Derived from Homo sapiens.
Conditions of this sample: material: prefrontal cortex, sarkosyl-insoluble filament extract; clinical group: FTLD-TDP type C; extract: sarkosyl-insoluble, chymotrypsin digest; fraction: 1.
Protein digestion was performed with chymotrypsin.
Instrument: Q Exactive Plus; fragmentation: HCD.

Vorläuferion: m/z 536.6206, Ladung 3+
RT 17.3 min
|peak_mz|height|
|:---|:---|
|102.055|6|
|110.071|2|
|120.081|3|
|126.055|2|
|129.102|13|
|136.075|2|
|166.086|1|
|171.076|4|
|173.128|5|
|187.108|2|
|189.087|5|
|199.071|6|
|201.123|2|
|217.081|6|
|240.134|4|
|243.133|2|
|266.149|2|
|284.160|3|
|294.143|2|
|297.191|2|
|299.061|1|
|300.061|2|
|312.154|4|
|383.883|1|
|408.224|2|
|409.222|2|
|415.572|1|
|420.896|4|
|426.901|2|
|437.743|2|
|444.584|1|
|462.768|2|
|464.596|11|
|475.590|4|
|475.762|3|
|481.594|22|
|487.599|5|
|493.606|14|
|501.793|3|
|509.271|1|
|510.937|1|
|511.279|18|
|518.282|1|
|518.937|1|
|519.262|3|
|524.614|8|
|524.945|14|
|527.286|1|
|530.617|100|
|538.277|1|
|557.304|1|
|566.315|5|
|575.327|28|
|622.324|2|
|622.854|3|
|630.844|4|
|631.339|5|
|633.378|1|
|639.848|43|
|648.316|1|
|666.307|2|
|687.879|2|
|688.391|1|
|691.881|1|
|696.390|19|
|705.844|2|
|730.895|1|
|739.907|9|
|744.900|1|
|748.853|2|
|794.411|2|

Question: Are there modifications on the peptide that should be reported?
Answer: None to report.

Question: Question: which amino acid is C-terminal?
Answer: That is phenylalanine (F).

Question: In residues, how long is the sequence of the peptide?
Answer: Residues: 13.

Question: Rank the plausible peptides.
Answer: ESIEKARKEQSRF
Certainty: 99%

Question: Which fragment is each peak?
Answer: 102.055 (a1); 120.081 (imm F); 166.086 (y1); 173.128 (int SI-CO); 189.087 (a2); 199.071 (b2-H2O); 201.123 (int SI); 217.081 (b2); 243.133 (int IE); 312.154 (b3-H2O); 409.222 (y3); 426.901 (y10+++); 462.768 (b8-H2O++); 464.596 (y11+++); 475.762 (y7++); 493.606 (y12+++); 511.279 (y8++); 519.262 (y4-H2O); 527.286 (b9-H2O++); 530.617 (p-H2O+++); 575.327 (y9++); 630.844 (y10-H2O++); 631.339 (y10-NH3++); 639.848 (y10++); 687.879 (y11-NH3++); 696.390 (y11++); 730.895 (y12-H2O++); 739.907 (y12++); 794.411 (y6)